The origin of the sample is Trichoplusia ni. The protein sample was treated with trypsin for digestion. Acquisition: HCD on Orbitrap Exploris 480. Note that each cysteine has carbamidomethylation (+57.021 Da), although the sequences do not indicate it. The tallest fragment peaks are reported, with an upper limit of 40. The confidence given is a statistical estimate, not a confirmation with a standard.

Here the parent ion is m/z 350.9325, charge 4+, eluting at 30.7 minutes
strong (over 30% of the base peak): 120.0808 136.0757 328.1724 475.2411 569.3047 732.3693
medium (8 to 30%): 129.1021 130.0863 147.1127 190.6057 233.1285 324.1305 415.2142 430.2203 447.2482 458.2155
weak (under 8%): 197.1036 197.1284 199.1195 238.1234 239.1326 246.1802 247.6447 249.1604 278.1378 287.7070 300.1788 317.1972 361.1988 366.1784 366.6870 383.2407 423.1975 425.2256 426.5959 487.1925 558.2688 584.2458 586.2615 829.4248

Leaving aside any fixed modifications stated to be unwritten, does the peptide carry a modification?
No, there is none to report.

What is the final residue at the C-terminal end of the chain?
K, lysine.

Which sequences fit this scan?
FGRNPPYGEHVK (confidence 0.99)

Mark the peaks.
120.0808 -> immonium F, 129.1021 -> y1-H2O, 130.0863 -> y1-NH3, 136.0757 -> immonium Y, 147.1127 -> y1, 238.1234 -> b4^2+, 246.1802 -> y2, 278.1378 -> b5-NH3^2+, 324.1305 -> int(GEH), 328.1724 -> int(GRN), 361.1988 -> b3, 366.1784 -> int(EHV), 366.6870 -> y6^2+, 383.2407 -> y3, 415.2142 -> y7^2+, 423.1975 -> int(GEHV), 425.2256 -> int(GRNP), 447.2482 -> a4, 458.2155 -> b4-NH3, 475.2411 -> b4, 487.1925 -> int(YGEH), 569.3047 -> y5, 584.2458 -> int(PYGEH), 732.3693 -> y6, 829.4248 -> y7

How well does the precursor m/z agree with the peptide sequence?
A theoretical m/z of 350.9322 puts the error at +0.9 ppm.

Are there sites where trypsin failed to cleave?
missed=1; after R3.